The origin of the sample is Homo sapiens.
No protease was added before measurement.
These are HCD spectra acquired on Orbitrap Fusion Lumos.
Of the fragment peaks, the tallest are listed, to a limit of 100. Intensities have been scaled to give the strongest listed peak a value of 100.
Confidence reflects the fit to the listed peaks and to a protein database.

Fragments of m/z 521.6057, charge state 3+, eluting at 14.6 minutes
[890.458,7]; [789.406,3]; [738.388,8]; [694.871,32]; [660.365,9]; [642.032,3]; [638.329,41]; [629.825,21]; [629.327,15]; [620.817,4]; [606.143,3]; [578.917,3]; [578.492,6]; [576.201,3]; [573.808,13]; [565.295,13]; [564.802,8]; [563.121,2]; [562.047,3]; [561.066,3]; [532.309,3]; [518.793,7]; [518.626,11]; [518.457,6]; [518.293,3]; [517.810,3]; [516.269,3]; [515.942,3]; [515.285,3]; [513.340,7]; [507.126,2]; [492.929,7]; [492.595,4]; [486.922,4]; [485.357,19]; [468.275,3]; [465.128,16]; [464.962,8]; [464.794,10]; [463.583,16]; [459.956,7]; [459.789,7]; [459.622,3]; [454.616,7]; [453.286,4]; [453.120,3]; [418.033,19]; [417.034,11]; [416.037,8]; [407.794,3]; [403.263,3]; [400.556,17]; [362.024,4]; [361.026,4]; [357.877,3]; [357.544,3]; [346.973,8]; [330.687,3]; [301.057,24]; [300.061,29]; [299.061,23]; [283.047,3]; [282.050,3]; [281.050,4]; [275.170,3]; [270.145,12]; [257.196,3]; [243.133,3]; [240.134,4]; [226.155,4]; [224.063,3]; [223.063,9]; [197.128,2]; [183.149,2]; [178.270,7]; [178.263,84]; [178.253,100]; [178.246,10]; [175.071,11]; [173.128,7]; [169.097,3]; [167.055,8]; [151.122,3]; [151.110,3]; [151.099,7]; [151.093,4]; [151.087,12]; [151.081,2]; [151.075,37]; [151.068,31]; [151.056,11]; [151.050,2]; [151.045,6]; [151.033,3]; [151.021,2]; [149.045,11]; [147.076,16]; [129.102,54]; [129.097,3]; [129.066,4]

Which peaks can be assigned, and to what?
638.329 -> y11(2+); 694.871 -> y12(2+); 629.825 -> y11-H2O(2+)+i; 147.076 -> y1; 463.583 -> y12(3+); 629.327 -> y11-H2O(2+); 565.295 -> y10-NH3(2+); 573.808 -> y10(2+); 270.145 -> b3-H2O; 175.071 -> b2; 660.365 -> y6; 564.802 -> y10-H2O(2+); 738.388 -> y13(2+); 890.458 -> y8; 129.066 -> y1-H2O; 492.595 -> y13(3+); 789.406 -> y7; 330.687 -> y6(2+); 403.263 -> y3; 532.309 -> y4; 275.170 -> y2; 515.285 -> y4-NH3

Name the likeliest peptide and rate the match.
SSIEQKTEGAEKKQ
Probability: 99%
Other contenders: nothing close